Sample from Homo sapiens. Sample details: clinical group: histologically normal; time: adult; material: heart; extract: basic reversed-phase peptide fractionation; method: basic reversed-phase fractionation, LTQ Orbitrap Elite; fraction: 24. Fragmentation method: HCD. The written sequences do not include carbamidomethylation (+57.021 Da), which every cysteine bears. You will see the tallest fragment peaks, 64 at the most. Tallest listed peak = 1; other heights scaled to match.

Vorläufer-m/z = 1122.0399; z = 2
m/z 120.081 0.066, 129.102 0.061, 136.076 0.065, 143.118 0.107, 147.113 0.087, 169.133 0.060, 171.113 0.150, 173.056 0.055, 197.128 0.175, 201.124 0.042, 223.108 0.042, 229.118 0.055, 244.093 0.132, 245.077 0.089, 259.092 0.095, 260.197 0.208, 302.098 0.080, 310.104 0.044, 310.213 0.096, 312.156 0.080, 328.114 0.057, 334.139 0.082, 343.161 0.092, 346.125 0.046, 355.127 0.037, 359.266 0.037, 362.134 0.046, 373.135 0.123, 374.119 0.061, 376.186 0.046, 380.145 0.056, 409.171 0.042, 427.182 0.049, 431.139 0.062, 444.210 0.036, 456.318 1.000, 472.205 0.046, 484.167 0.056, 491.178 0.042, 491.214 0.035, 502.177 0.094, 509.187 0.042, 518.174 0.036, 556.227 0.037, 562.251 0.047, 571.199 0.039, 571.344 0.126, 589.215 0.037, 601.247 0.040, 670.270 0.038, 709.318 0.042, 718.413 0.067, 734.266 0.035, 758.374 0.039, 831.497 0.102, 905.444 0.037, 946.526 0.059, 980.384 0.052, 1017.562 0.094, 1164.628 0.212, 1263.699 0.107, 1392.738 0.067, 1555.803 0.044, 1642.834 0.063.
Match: VAGDEESYEVFADLFDPVIK 99%
PTMs: none | Theoretical neutral mass: 2242.0681 Da | Mass error: -1.3 ppm | Protein: Creatine kinase S-type, mitochondrial (CKMT2, P17540) | Protein positions: 109-128 | Taxon: Homo sapiens | Precursor neutral mass: 2242.065 Da | Residues the ladder does not order: V1-A2, G3-D4
Labelled peaks: {"Imm-F": 120.081, "y1-H2O+": 129.102, "Imm-Y": 136.076, "a2+": 143.118, "y1+": 147.113, "PV-CO internal": 169.133, "b2+": 171.113, "GD internal": 173.056, "PV internal": 197.128, "EV-CO internal": 201.124, "EV internal": 229.118, "AGD internal": 244.093, "DE internal": 245.077, "EE internal": 259.092, "y2+": 260.197, "GDE internal": 302.098, "PVI internal": 310.213, "DPV internal": 312.156, "EES-H2O internal": 328.114, "FAD internal": 334.139, "b4+": 343.161, "EES internal": 346.125, "y3+": 359.266, "ESY-H2O internal": 362.134, "AGDE internal": 373.135, "DEE internal": 374.119, "EVF internal": 376.186, "ESY internal": 380.145, "GDEE internal": 431.139, "a5+": 444.210, "y4+": 456.318, "b5+": 472.205, "DLFD internal": 491.214, "EESY internal": 509.187, "y5+": 571.344, "b6+": 601.247, "b7-H2O+": 670.270, "y6+": 718.413, "y7+": 831.497, "y8+": 946.526, "b9+": 980.384, "y9+": 1017.562, "y10+": 1164.628, "y11+": 1263.699, "y12+": 1392.738, "y13+": 1555.803, "y14+": 1642.834}